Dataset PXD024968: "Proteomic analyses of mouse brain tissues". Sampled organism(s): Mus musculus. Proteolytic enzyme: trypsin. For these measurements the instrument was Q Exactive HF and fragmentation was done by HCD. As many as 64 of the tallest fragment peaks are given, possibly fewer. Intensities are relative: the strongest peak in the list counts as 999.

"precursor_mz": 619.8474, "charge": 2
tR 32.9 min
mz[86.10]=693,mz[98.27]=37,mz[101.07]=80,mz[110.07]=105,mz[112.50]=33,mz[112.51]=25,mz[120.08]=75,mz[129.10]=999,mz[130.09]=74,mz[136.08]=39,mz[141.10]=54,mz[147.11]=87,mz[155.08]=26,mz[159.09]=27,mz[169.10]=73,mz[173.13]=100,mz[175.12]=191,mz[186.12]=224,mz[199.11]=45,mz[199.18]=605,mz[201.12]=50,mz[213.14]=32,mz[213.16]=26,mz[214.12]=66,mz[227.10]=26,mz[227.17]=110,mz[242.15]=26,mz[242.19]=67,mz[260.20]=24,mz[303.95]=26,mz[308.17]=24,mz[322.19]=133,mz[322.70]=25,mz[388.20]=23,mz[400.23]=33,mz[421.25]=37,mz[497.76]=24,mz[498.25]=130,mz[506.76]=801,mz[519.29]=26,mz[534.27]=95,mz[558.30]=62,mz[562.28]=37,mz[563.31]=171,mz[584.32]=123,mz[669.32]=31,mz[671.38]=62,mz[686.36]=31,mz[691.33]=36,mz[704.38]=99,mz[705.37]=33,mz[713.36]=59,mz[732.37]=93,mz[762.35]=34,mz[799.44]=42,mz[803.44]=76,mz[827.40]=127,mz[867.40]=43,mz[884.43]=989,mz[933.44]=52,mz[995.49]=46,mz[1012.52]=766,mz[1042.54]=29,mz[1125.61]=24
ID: IIKGNEYVFR 99%
Matched intensity: 63%
Neutral mass: 1237.680 Da
Order not fixed by the main ion series: V8-F9
Assigned peaks: 86.10 [immonium L/I] | 120.08 [immonium F] | 136.08 [immonium Y] | 175.12 [y1+] | 186.12 [internal KG] | 199.18 [a2+] | 227.17 [b2+] | 242.19 [internal IK] | 421.25 [y3+] | 497.76 [y8-H2O++] | 498.25 [y8-NH3++] | 506.76 [y8++] | 563.31 [y9++] | 584.32 [y4+] | 713.36 [y5+] | 827.40 [y6+] | 867.40 [y7-NH3+] | 884.43 [y7+] | 995.49 [y8-NH3+] | 1012.52 [y8+] | 1125.61 [y9+]